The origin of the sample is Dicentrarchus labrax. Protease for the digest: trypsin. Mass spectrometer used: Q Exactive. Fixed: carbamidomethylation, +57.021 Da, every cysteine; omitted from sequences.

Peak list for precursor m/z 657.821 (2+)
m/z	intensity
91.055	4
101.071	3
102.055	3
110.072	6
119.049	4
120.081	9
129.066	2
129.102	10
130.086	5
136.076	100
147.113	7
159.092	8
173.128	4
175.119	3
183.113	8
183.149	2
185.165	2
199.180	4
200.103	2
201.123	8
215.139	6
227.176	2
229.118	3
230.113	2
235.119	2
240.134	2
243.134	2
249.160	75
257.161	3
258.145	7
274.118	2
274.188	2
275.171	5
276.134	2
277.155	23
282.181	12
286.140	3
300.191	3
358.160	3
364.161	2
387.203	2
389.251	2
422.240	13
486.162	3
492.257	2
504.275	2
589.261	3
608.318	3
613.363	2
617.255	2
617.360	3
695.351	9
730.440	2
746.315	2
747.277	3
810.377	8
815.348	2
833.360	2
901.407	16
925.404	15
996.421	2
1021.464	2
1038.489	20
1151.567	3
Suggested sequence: YLLDDSWFQK (firm)
PTMs: none; Molecular formula: C63H87N13O18; Monoisotopic mass: 1313.6292 Da; Cleavages seen: 9 of 9; Protein: ERO1-like protein alpha (ero1a, A0A8C4HE41); Protein's organism: Dicentrarchus labrax; Precursor neutral mass: 1313.627 Da
Fragment ions:
| m/z | ion |
|---|---|
| 147.113 | y1 |
| 275.171 | y2 |
| 422.240 | y3 |
| 608.318 | y4 |
| 695.351 | y5 |
| 810.377 | y6 |
| 925.404 | y7 |
| 1038.489 | y8 |
| 1151.567 | y9 |
| 277.155 | b2 |
| 129.102 | y1-H2O |
| 130.086 | y1-NH3 |
| 257.161 | y2-H2O |
| 258.145 | y2-NH3 |
| 1021.464 | y8-NH3 |
| 249.160 | a2 |
| 199.180 | int(LL-CO) |
| 201.123 | int(LD-CO) |
| 227.176 | int(LL) |
| 229.118 | int(LD) |
| 274.118 | int(SW) |
| 276.134 | int(FQ) |
| 101.071 | immonium Q |
| 120.081 | immonium F |
| 136.076 | immonium Y |
| 159.092 | immonium W |